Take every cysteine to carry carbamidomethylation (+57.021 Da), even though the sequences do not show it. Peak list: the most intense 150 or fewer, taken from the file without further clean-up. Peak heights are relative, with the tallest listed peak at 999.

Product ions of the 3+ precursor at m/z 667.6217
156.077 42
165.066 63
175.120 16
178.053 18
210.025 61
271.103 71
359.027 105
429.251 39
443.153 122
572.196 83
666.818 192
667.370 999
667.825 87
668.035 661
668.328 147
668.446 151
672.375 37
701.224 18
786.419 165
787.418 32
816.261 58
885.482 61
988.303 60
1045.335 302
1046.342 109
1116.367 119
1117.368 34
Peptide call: IKELGMNVAGGDDEEGDDH
Match probability: 0.99
Also possible: nothing close
Mods: none
Formula: C80H125N23O35S
Theoretical neutral mass: 1999.8429 Da
Error: +0.2 ppm
Protein: DNA-binding transcriptional regulator NtrC (glnG, Q88CY1)
Protein positions: 460-478
Order not fixed by the main ion series: I1-M6, G11-D12, D13-E14, G16-D17
Annotation: 156.077 -> y1; 271.103 -> y2; 443.153 -> y4; 572.196 -> y5; 816.261 -> y7; 988.303 -> y9; 1045.335 -> y10; 1116.367 -> y11; 672.375 -> b6; 786.419 -> b7; 885.482 -> b8; 787.418 -> b7 M+1; 1046.342 -> y10 M+1; 1117.368 -> y11 M+1

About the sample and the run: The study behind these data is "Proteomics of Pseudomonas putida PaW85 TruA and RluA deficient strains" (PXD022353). The sample was taken from Pseudomonas putida KT2440. The sample: strain: PaW85 (KT2440 isogenic); material: whole cells; genotype: truA deletion; medium: M9 glucose + casamino acids; time: mid-log phase. Cleavage enzyme: trypsin. The instrument used was LTQ Orbitrap XL.